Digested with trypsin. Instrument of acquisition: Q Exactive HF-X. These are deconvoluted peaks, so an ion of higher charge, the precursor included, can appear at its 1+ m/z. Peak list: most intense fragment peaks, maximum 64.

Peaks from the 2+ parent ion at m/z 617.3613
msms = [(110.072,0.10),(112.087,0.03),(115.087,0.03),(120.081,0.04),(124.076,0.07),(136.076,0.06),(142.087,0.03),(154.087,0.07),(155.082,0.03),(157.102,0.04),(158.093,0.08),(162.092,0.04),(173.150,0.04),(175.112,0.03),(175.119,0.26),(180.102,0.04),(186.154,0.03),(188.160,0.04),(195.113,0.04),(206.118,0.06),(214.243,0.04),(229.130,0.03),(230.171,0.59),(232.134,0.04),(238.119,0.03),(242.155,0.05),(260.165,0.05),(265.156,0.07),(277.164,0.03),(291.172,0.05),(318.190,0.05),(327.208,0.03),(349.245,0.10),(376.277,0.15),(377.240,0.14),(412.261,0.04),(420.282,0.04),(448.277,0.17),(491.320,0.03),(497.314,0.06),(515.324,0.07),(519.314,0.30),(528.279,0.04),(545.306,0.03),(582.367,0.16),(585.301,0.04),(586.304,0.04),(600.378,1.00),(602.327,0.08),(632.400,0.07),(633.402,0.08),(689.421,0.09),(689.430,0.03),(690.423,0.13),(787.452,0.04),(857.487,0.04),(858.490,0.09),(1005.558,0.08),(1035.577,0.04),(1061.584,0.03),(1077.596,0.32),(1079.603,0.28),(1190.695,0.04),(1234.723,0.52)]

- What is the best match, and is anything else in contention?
  1. [+229.1629]-FAAIGPTTAR (99%)

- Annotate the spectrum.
  175.119 is y(1) | 545.306 is y(5) | 602.327 is y(6) | 857.487 is y(9) | 377.240 is b(1) | 448.277 is b(2) | 519.314 is b(3) | 632.400 is b(4) | 689.421 is b(5) | 158.093 is y(1)-NH3 | 229.130 is y(2)-NH3 | 528.279 is y(5)-NH3 | 585.301 is y(6)-NH3 | 349.245 is a(1) | 420.282 is a(2) | 491.320 is a(3) | 112.087 is immonium R-NH3 | 120.081 is immonium F | 230.171 is intact tag